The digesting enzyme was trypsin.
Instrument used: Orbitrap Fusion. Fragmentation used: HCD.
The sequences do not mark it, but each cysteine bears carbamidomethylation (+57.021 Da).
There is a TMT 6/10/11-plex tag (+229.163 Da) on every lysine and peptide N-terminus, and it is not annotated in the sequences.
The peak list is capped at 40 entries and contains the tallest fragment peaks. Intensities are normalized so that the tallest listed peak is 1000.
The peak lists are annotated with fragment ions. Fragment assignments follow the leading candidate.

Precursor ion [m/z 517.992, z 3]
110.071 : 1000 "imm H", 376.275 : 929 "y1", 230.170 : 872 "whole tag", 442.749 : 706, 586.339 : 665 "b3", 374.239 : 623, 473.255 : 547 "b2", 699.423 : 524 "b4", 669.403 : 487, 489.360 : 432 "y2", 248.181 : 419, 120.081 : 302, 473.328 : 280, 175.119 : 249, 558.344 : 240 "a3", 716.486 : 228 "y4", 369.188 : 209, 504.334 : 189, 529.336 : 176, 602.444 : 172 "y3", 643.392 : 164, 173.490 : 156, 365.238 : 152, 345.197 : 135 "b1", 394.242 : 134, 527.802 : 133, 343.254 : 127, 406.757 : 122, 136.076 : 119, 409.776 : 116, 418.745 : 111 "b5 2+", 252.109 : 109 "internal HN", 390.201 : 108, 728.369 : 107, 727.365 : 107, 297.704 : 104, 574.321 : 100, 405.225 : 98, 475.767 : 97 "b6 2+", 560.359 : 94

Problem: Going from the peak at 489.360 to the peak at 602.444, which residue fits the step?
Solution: Measured gap 113.084 versus residue mass 113.084: a match to leucine or isoleucine (L/I).

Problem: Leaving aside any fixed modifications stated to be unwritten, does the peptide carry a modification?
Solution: No, none to report.

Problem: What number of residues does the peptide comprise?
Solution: Residue count: 9.

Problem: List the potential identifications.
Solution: DQLIHNLLK 0.99